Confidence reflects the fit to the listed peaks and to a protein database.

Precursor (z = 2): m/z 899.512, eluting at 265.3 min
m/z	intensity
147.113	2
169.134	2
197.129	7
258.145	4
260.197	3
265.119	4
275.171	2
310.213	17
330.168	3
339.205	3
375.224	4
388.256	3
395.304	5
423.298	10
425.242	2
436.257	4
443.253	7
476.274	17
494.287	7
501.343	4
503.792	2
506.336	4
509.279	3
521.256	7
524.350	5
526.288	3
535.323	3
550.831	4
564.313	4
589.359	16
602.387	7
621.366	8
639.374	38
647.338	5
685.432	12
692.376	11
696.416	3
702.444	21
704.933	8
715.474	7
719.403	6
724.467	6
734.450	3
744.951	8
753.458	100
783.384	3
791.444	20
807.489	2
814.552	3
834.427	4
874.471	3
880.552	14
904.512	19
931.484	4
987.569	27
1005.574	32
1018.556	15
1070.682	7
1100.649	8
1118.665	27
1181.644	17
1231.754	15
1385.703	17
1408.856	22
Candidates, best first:
1) EYPPLQQQVLTLLQK 99%
Modified residues: none | Calculated monoisotopic mass: 1797.0036 Da | Share of listed intensity explained: 30% | Cleavages seen: 8 of 14 | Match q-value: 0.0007 | Precursor neutral mass: 1797.009 Da | Residues the ladder does not order: E1-Y2, P4-V9
Matched peaks:
147.113	y1
275.171	y2
388.256	y3
501.343	y4
602.387	y5
715.474	y6
1408.856	y12
704.933	y12²⁺
753.458	y13²⁺
258.145	y2-NH3
696.416	y12-NH3²⁺
744.951	y13-NH3²⁺
265.119	a2
339.205	int PLQ
436.257	int PPLQ
564.313	int PPLQQ
692.376	int PPLQQQ

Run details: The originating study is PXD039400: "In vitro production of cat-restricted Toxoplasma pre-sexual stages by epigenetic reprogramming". The study's record names Homo sapiens and Toxoplasma gondii RH. Experimental condition: strain: RH AP2XII-1 mAID / AP2XI-2 mAID; material: infected human foreskin fibroblast cells; genotype: AP2XII-1 and AP2XI-2 conditional double knockdown (auxin-inducible degron); treatment: indole-3-acetic acid (AP2 depletion); time: 48 h; medium: DMEM with 10% fetal bovine serum. Protease for the digest: trypsin. MS instrument: Q Exactive HF.